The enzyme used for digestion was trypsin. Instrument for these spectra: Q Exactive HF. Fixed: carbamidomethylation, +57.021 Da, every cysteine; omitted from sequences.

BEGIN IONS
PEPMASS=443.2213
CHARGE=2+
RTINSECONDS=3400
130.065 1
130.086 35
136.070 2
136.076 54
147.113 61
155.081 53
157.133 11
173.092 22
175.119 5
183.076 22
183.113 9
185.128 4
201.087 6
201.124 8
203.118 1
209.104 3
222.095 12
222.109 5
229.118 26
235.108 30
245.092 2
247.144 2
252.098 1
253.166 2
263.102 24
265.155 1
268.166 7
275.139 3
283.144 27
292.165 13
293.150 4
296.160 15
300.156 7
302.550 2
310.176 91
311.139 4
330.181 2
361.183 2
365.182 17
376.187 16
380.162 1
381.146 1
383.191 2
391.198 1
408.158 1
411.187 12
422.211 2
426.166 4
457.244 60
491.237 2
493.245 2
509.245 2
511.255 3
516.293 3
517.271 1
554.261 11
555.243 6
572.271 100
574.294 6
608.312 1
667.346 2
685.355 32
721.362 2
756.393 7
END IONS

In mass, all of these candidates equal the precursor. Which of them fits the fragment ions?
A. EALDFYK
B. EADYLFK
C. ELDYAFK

A; EALDFYK. Tally of matched b and y ions: 7 for A, 4 for B and 2 for C.

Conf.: almost certain
Peak identities: 572.27 y4; 310.18 y2; 147.11 y1; 457.24 y3; 136.08 Imm-Y; 130.09 y1-NH3; 685.36 y5; 235.11 internal DF-CO; 283.14 internal FY-CO; 229.12 internal LD; 263.10 internal DF; 173.09 a2; 183.08 b2-H2O; 376.19 internal LDF; 296.16 b3-H2O; 292.17 y2-H2O; 411.19 b4-H2O; 157.13 internal AL-CO; 554.26 y4-H2O; 201.12 internal LD-CO; 300.16 internal ALD; 756.39 y6; 555.24 y4-NH3; 201.09 b2; 311.14 internal FY; 293.15 y2-NH3; 426.17 internal DFY; 185.13 internal AL; 667.35 y5-H2O
Likely interfering peptide: AHGGVSVFGGVGER, charge 3, m/z 443.56; its peaks: 175.12 y1; 209.10 b2; 361.18 y3; 509.25 b6; 517.27 y5; 574.29 y6; 608.31 b7; 721.36 y7